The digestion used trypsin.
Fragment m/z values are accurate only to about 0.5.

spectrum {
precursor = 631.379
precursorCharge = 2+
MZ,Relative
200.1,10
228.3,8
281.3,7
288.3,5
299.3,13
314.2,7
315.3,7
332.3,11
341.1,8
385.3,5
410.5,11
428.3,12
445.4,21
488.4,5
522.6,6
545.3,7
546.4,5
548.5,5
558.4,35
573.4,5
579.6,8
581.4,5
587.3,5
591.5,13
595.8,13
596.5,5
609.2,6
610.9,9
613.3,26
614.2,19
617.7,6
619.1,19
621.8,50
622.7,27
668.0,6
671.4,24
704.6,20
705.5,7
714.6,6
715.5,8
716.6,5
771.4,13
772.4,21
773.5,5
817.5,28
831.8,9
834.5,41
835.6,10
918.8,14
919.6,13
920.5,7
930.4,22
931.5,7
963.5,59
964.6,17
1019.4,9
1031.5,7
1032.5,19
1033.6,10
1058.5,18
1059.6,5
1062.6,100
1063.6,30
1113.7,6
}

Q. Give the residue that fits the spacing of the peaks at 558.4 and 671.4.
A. Peak-to-peak difference 113.0; matches leucine or isoleucine (L/I), residue mass 113.1.

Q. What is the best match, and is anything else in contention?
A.
1) AKVEYIILQGK, 99%

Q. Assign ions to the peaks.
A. 200.1 b2; 281.3 b3-H2O; 299.3 b3; 314.2 y3-H2O; 332.3 y3; 428.3 b4; 445.4 y4; 558.4 y5; 573.4 b5-H2O; 591.5 b5; 595.8 y10^2; 671.4 y6; 704.6 b6; 705.5 b6 M+1; 817.5 b7; 834.5 y7; 835.6 y7 M+1; 930.4 b8; 931.5 b8 M+1; 963.5 y8; 964.6 y8 M+1; 1058.5 b9; 1059.6 b9 M+1; 1062.6 y9; 1063.6 y9 M+1

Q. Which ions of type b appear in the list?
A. b2, b3, b4, b5, b6, b7, b8 and b9.

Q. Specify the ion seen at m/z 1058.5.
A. That's b9 at m/z 1058.5, in other words the first 9 residues (AKVEYIILQ), charge 1+.